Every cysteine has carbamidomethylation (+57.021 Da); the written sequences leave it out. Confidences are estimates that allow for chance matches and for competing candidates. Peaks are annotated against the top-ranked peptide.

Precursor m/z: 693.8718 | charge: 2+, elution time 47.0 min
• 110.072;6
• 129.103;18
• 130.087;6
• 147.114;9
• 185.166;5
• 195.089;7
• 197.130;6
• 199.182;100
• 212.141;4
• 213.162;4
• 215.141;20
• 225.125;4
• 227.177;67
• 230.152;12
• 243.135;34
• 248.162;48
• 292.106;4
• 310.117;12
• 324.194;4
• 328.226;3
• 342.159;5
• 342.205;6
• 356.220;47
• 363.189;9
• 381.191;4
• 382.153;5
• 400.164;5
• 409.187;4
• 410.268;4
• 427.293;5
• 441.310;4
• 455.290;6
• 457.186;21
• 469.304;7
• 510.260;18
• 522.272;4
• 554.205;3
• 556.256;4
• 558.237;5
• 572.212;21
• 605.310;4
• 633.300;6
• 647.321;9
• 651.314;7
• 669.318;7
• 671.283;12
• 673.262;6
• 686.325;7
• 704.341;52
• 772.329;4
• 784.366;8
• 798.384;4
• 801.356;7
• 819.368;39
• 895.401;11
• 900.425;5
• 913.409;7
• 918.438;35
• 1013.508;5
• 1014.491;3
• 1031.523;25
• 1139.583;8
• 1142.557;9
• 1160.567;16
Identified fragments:
- 147.11: y1 +K
- 248.16: y2 +T
- 363.19: y3 +D
- 510.26: y4 +F
- 647.32: y5 +H
- 704.34: y6 +G
- 819.37: y7 +D
- 918.44: y8 +V
- 1031.52: y9 +L
- 1160.57: y10 +E
- 227.18: b2 +IL
- 356.22: b3 +E
- 469.30: b4 +L
- 1139.58: b10
- 129.10: y1-18
- 130.09: y1-17
- 230.15: y2-18
- 686.33: y6-18
- 801.36: y7-18
- 900.43: y8-18
- 1013.51: y9-18
- 1014.49: y9-17
- 1142.56: y10-18
- 199.18: a2
- 328.23: a3
- 441.31: a4
- 185.17: int LV-28
- 195.09: int GH
- 213.16: int LV
- 215.14: int LE-28
- 225.13: int LE-18
- 243.14: int LE
- 310.12: int DGH
- 324.19: int ELV-18
- 342.16: int GHF
- 342.21: int ELV
- 400.16: int HFD
- 409.19: int VDGH
- 455.29: int LELV
- 457.19: int DGHF
- 110.07: Imm-H
Candidate sequences:
  ILELVDGHFDTK	almost certain
Backbone bonds with an ion: 10 of 11
Protein match: Enolase-phosphatase E1 (ENOPH1, Q9UHY7)
Taxon: Homo sapiens
Order not shown by the fragments: none

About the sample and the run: The sample was sourced from Homo sapiens. Fragmentation | HCD.